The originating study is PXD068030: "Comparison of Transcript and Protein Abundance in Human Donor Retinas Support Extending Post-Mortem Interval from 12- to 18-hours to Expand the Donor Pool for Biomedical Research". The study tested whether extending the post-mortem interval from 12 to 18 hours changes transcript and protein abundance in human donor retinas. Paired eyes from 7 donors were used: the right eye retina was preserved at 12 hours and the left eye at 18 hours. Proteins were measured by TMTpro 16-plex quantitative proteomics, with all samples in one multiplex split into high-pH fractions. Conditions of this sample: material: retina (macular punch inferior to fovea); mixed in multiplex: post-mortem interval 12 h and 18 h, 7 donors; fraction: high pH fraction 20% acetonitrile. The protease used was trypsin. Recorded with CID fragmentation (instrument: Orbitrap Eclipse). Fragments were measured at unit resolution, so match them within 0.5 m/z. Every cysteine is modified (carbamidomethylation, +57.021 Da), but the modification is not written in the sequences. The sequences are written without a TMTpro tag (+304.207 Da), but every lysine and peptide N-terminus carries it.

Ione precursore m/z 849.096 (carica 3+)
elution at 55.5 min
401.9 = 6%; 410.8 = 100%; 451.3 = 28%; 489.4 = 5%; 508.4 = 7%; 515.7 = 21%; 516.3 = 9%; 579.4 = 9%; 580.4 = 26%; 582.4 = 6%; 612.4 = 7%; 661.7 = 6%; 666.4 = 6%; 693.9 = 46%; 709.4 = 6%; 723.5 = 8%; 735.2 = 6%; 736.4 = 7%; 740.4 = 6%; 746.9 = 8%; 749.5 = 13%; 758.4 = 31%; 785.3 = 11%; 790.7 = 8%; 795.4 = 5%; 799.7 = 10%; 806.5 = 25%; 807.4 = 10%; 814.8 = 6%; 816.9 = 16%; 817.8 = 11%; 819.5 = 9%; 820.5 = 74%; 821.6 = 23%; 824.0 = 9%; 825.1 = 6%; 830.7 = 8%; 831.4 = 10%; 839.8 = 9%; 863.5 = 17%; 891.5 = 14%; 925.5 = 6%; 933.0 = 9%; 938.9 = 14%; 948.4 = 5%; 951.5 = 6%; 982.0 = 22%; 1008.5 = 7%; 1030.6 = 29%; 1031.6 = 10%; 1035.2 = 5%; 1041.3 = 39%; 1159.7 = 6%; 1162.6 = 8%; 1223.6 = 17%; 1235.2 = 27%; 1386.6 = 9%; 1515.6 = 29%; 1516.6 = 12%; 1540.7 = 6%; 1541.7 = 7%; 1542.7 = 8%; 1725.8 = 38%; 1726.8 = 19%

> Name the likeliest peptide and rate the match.
AIDEDCSQYEPIPGSQK - 99%

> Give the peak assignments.
| m/z | ion |
|---|---|
| 451.3 | y1 |
| 579.4 | y2 |
| 666.4 | y3 |
| 723.5 | y4 |
| 820.5 | y5 |
| 410.8 | y5(2+) |
| 1030.6 | y7 |
| 1159.7 | y8 |
| 580.4 | y8(2+) |
| 489.4 | b2 |
| 1008.5 | b6 |
| 1223.6 | b8 |
| 612.4 | b8(2+) |
| 1386.6 | b9 |
| 693.9 | b9(2+) |
| 1515.6 | b10 |
| 758.4 | b10(2+) |
| 1725.8 | b12 |
| 863.5 | b12(2+) |
| 831.4 | b5-NH3 |
| 749.5 | b10-H2O(2+) |
| 821.6 | y5 13C |
| 1031.6 | y7 13C |
| 1516.6 | b10 13C |
| 1726.8 | b12 13C |

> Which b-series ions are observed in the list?
b2, b6, b8, b9, b10 and b12.

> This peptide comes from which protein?
Complement component C8 alpha chain (C8A, P07357), residues 135 to 151.